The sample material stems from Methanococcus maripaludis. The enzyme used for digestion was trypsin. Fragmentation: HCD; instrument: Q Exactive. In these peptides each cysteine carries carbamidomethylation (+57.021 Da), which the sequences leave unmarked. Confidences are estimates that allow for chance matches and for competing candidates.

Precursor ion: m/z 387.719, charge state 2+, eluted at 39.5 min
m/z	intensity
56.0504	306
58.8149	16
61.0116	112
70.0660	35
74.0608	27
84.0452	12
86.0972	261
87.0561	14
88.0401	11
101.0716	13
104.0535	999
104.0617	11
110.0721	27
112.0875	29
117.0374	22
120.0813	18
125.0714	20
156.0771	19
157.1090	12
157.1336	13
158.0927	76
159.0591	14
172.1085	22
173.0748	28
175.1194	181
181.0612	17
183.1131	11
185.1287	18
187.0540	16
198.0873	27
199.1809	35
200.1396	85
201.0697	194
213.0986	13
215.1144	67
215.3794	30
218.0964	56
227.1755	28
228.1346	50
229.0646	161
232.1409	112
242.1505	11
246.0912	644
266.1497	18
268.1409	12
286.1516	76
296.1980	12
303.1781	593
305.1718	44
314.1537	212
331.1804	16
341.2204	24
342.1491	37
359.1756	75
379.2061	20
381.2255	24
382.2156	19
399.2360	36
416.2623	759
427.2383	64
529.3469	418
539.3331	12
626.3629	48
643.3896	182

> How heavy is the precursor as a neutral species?
773.423 Da, from (m/z − 1.00728) × 2.

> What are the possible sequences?
MNILAGR (confident)

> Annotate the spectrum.
immonium L/I 86.0972 | immonium N 87.0561 | immonium M 104.0535 | immonium R-NH3 112.0875 | y1-H2O 157.1090 | LA-CO internal 157.1336 | y1-NH3 158.0927 | y1 175.1194 | LA internal 185.1287 | IL-CO internal 199.1809 | NI-CO internal 200.1396 | y2-NH3 215.1144 | a2 218.0964 | IL internal 227.1755 | NI internal 228.1346 | b2-NH3 229.0646 | y2 232.1409 | LAG internal 242.1505 | b2 246.0912 | y3-NH3 286.1516 | y3 303.1781 | a3 331.1804 | NIL internal 341.2204 | b3-NH3 342.1491 | b3 359.1756 | p-NH3^2 379.2061 | y4-NH3 399.2360 | y4 416.2623 | y5 529.3469 | y6-NH3 626.3629 | y6 643.3896

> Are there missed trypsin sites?
None present.